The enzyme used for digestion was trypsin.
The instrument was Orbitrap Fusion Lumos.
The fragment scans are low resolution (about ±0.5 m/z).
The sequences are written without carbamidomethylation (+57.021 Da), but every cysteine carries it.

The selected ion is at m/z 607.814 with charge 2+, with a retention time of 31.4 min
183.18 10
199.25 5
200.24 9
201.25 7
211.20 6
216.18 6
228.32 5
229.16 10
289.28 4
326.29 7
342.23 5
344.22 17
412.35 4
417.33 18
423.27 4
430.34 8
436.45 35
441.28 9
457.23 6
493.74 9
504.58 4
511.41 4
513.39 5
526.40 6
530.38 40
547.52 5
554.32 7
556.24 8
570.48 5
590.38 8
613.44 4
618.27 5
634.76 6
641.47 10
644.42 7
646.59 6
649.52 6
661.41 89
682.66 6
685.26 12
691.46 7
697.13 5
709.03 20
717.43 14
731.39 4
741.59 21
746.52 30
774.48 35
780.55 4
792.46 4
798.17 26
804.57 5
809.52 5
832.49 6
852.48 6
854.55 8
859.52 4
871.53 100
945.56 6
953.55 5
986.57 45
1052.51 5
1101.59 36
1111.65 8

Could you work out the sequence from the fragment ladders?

A precursor at m/z 607.814 with charge 2+ means a neutral mass of 1213.613 Da.

Stepping through the y ions from the C-terminus, beginning from water plus a proton (19.018):
y2 289.28: +270.26 = perhaps N + R (order unknown)
y3 417.33: +128.05 = K/Q
y4 530.38: +113.05 = L/I
y5 661.41: +131.03 = M
y6 774.48: +113.07 = L/I
y7 871.53: +97.05 = P
y8 986.57: +115.04 = D
y9 1101.59: +115.02 = D
Final y -> MH+: 113.03 = L/I

The b series is read from the N-terminus and starts from a proton (1.007):
b2 229.16: +228.15 = perhaps D + L/I, or E + V, or M + P, or N + N (order unknown)
b3 344.22: +115.06 = D
b4 441.28: +97.06 = P
b5 554.32: +113.04 = L/I
b6 685.26: +130.94 = M

Result: LDDPLML(K/Q)(270.26 Da), incomplete where a mass is shown. Leu and Ile weigh the same, so both are written L.

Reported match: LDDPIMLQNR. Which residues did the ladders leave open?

270.26: NR, 270.144 by calculation
Peptide mass: 1213.613 Da (calculated).

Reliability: very strong
Annotated peaks: 289.28 = y2 +NR, 417.33 = y3 +Q, 530.38 = y4 +L, 661.41 = y5 +M, 774.48 = y6 +I, 871.53 = y7 +P, 436.45 = y7++, 986.57 = y8 +D, 493.74 = y8++, 1101.59 = y9 +D, 229.16 = b2 +LD, 344.22 = b3 +D, 441.28 = b4 +P, 554.32 = b5 +I, 685.26 = b6 +M, 513.39 = y4-NH3, 644.42 = y5-NH3, 854.55 = y7-NH3, 211.20 = b2-H2O, 326.29 = b3-H2O, 423.27 = b4-H2O, 780.55 = b7-H2O